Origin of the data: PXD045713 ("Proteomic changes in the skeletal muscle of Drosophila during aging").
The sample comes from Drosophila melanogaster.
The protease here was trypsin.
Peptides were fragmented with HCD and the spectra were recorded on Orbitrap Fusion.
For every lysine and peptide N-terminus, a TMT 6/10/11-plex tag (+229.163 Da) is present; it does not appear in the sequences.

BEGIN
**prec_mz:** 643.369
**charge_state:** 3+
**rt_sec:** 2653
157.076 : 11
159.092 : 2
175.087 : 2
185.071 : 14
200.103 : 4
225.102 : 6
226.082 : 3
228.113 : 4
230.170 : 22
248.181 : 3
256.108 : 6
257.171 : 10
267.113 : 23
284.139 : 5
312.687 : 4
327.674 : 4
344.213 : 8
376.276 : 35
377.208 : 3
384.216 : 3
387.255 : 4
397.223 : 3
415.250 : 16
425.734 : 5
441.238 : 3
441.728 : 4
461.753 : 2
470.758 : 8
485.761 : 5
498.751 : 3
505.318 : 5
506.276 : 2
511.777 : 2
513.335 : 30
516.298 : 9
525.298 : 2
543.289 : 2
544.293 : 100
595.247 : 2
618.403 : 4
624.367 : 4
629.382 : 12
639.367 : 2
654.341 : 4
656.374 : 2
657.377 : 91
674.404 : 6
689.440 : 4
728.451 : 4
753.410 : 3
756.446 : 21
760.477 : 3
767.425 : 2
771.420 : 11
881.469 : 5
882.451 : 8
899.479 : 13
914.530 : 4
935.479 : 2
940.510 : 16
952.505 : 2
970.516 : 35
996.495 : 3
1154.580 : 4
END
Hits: {"SHAELTATQAALEK": "90%"}
Elemental formula: C78[13C]8H144N20[15N]2O27 | Explained intensity: 15% | Cleavages seen: 8 of 13 | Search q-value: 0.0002 | Protein: Histone acetyltransferase MOF (mof, O02193) | Residues whose order the peaks leave open: S1-A3, T6-Q9
Marked peaks: 230.17 (intact tag) | 327.67 (b4++) | 376.28 (y1+) | 384.22 (b5++) | 425.73 (b6-H2O++) | 505.32 (y2+) | 511.78 (b8-H2O++) | 525.30 (b3+) | 618.40 (y3+) | 654.34 (b4+) | 689.44 (y4+) | 760.48 (y5+) | 767.43 (b5+)